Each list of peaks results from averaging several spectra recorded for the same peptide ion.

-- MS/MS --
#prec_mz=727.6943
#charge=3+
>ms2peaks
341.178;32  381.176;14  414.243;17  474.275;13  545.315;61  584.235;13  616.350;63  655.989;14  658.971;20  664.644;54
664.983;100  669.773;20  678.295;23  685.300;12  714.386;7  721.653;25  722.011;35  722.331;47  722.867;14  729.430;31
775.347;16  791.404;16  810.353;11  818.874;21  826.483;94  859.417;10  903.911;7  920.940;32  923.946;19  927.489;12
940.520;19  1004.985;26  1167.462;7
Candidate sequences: {"ATPAPDANTSSNNNPLAALWR": "90%"}
Modified residues: none | Molecular formula: C93H145N29O32
Peak labels: y_3 (474.28); y_4 (545.32); y_5 (616.35); y_6 (729.43); y_7 (826.48); y_8 (940.52); y_17^2 (920.94); y_19^2 (1004.99); b_4 (341.18); prec-NH3^3 (722.01); internal-PAPD (381.18)

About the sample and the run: Derived from Zea mays. Dissociation method: CID.